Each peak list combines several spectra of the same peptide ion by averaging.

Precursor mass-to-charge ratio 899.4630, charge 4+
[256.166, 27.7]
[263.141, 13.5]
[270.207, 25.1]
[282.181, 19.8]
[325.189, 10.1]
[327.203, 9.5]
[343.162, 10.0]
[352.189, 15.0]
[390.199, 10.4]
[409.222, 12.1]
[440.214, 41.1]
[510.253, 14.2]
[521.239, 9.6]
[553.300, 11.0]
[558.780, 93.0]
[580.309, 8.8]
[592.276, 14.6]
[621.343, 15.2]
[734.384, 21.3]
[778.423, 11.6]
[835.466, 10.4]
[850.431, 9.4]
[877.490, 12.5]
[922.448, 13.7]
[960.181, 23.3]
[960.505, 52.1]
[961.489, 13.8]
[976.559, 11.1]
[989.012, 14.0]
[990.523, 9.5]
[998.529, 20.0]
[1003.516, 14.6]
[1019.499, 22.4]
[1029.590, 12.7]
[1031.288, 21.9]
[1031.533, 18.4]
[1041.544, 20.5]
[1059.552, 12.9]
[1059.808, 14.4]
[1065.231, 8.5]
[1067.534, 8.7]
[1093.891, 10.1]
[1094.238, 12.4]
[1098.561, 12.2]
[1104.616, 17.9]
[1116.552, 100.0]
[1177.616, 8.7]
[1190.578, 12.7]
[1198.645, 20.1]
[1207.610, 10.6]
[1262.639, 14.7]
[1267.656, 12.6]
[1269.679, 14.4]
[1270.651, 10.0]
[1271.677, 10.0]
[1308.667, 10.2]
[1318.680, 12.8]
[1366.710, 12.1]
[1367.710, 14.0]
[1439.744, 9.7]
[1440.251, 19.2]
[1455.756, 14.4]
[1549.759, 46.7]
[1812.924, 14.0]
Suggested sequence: TTFNQPGHLATVVAFDLPIN(deam)DLIPPGMPLDSFR [good, 90%]
Mods: deamidation on N20; Molecular formula: C165H252N40O48S; Calculated mass: 3593.8228 Da; Protein: Phosphotransferase RcsD (rcsD, P39838); Residues: 217-249
Peak labels:
mz,ion
1116.552,y10
558.780,y10^2
1019.499,y9
734.384,y6
592.276,b5
1003.516,b19-NH3^2
510.253,y9^2
1812.924,b17
1367.710,b13+i
922.448,y8
1267.656,b12
1366.710,b13
409.222,y3
1439.744,y13-H2O
850.431,b16^2
1067.534,b10

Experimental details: Sample origin: Escherichia coli. Fragmentation type: HCD.